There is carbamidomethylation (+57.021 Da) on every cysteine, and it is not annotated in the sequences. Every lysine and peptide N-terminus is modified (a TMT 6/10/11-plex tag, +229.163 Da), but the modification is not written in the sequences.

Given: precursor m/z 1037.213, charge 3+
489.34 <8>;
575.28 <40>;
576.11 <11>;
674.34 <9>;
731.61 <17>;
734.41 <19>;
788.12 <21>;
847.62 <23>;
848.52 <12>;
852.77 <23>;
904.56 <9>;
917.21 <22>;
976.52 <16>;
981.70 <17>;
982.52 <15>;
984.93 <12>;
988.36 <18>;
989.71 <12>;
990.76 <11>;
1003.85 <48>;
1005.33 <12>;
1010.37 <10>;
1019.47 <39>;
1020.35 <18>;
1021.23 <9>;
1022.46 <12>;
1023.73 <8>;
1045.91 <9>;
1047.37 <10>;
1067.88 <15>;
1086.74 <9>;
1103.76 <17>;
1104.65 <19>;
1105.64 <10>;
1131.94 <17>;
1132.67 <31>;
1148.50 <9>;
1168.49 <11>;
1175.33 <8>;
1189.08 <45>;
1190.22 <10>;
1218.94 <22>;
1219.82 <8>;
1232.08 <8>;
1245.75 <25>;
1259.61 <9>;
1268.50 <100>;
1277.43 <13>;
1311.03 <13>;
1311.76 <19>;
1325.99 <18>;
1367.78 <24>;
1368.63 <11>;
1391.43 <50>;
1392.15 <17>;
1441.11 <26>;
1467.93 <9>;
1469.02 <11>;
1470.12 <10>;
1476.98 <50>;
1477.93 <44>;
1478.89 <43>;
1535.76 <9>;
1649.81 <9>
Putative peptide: VMDVTEDEEEEIKQEINMLK 0.99
Elemental formula: C125[13C]12H228N27[15N]3O46S2
Theoretical neutral mass: 3108.6179 Da
Matched intensity: 61%
Backbone bonds with an ion: 18 of 19
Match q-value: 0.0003
Protein match: Misshapen-like kinase 1 (MINK1, Q8N4C8)
Position in protein: 55-74
Species: Homo sapiens
Observed mass: 3108.617 Da
Marked peaks:
  489.34 y2+
  575.28 b3+
  576.11 b3+ iso1
  674.34 b4+
  731.61 y8++
  734.41 y4+
  788.12 y9++
  847.62 y5+
  848.52 y5+ iso1
  852.77 y10++
  904.56 b6+
  917.21 y11++
  976.52 y6+
  981.70 y12++
  1003.85 b13++
  1019.47 b7+
  1020.35 b7+ iso1
  1045.91 y13++
  1103.76 y14++
  1104.65 y7+
  1105.64 y7+ iso1
  1131.94 b15++
  1148.50 b8+
  1189.08 b16++
  1218.94 y16++
  1245.75 b17++
  1268.50 y17++
  1277.43 b9+
  1311.03 b18++
  1325.99 y18++
  1367.78 b19++
  1391.43 y19++
  1535.76 b11+

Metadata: Sample species: Homo sapiens. Sample details: fraction: 18. Protease: trypsin. Instrument: Orbitrap Fusion Lumos, CID. Fragments were measured at unit resolution, so match them within 0.5 m/z.